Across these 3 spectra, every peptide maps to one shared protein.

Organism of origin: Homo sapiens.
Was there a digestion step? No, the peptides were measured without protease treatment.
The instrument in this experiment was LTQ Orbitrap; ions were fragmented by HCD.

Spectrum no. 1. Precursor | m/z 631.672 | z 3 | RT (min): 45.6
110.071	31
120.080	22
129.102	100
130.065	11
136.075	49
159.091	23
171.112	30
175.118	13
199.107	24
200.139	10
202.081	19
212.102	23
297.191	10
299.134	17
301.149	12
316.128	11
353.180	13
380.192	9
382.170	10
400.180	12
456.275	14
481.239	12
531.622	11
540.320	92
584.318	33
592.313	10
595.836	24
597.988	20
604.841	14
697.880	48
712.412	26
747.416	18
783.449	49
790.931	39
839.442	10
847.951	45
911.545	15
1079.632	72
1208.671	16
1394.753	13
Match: TPNSVWEPAKAKYVFR
How sure: very high
Matched peaks:
120.080: imm(F)
136.075: imm(Y)
159.091: imm(W)
171.112: a2
175.118: y1
199.107: b2
200.139: AK internal
202.081: NS internal
212.102: PN internal
297.191: PAK internal
299.134: PNS internal
301.149: NSV internal
316.128: WE internal
382.170: b4-H2O
400.180: b4
456.275: y7++
481.239: b5-H2O
540.320: y9++
584.318: y4
595.836: y10-H2O++
597.988: y15+++
604.841: y10++
697.880: y11++
712.412: y5
747.416: y12++
783.449: y6
790.931: y13++
839.442: y14-NH3++
847.951: y14++
911.545: y7
1079.632: y9
1208.671: y10
1394.753: y11

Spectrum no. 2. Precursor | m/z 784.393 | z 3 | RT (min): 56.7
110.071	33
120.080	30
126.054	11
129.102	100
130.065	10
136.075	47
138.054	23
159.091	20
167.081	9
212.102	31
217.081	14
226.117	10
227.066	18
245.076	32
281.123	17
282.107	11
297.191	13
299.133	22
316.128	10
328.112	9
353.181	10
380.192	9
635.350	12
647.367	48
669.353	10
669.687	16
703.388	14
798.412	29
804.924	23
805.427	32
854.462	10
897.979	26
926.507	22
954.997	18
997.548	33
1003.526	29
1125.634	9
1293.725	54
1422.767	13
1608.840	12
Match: EDTPNSVWEPAKAKYVFRDV
How sure: very high
Matched peaks:
120.080: imm(F)
136.075: imm(Y)
159.091: imm(W)
212.102: PN internal
217.081: a2
227.066: b2-H2O
245.076: b2
281.123: PNS-H2O internal
297.191: PAK internal
299.133: PNS internal
316.128: WE internal
328.112: b3-H2O
635.350: y5
647.367: y11++
669.353: y17+++
669.687: y17+++ iso1
798.412: y6
804.924: y13++
805.427: y13++ iso1
854.462: y14++
897.979: y15++
926.507: y7
954.997: y16++
997.548: y8
1003.526: y17++
1125.634: y9
1293.725: y11
1422.767: y12
1608.840: y13

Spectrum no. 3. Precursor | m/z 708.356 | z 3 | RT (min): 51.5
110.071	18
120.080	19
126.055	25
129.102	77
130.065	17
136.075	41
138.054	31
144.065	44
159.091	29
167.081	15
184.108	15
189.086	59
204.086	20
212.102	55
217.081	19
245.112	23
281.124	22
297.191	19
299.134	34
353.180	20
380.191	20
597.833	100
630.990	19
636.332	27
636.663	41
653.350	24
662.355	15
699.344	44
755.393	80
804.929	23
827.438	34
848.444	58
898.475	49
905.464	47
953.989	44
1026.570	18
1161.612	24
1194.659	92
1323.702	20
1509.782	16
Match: DTPNSVWEPAKAKYVFRD
How sure: very high
Matched peaks:
120.080: imm(F)
136.075: imm(Y)
159.091: imm(W)
184.108: PN-CO internal
189.086: a2
212.102: PN internal
217.081: b2
281.124: PNS-H2O internal
297.191: PAK internal
299.134: PNS internal
597.833: y10++
636.332: y16+++
636.663: y16+++ iso1
653.350: y11-H2O++
662.355: y11++
699.344: y5
755.393: y12++
804.929: y13++
827.438: y6
848.444: y14++
898.475: y7
905.464: y15++
953.989: y16++
1026.570: y8
1194.659: y10
1323.702: y11
1509.782: y12

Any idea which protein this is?
Complement C1s subcomponent (C1S, P09871).

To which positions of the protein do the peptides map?
EDTPNSVWEPAKAKYVFRDV (297-316), DTPNSVWEPAKAKYVFRD (298-315), TPNSVWEPAKAKYVFR (299-314).

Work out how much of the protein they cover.
Of the 688 residues in the protein, the peptides cover 20, or 3%.